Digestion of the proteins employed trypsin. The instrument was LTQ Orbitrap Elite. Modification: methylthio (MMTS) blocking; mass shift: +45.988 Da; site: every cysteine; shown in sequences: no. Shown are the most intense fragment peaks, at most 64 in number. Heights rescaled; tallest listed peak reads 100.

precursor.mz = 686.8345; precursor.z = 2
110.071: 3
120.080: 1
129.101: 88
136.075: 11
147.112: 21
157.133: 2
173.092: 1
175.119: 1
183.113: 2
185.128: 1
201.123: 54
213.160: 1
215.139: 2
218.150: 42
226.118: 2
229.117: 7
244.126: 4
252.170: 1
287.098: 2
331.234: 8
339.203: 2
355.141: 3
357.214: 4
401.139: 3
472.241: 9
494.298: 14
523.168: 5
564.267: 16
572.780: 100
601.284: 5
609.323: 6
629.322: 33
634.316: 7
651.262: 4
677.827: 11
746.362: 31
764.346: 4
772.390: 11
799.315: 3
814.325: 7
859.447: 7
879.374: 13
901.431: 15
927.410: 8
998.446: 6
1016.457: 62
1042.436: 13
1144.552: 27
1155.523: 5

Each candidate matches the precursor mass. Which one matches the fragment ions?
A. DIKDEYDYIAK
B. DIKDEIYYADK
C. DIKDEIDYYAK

A (DIKDEYDYIAK). How many b and y ions does each candidate match? 19 for A, 11 for B and 13 for C.

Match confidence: near certain
Annotation: 147.112 is y1 | 218.150 is y2 | 331.234 is y3 | 494.298 is y4 | 609.323 is y5 | 772.390 is y6 | 901.431 is y7 | 1016.457 is y8 | 1144.552 is y9 | 572.780 is y9++ | 629.322 is y10++ | 229.117 is b2 | 357.214 is b3 | 472.241 is b4 | 601.284 is b5 | 764.346 is b6 | 879.374 is b7 | 1042.436 is b8 | 1155.523 is b9 | 129.101 is y1-H2O | 998.446 is y8-H2O | 564.267 is y9-NH3++ | 339.203 is b3-H2O | 201.123 is a2 | 677.827 is p-H2O++ | 157.133 is internal-IA-CO | 185.128 is internal-IA | 523.168 is internal-DEYD | 136.075 is immonium Y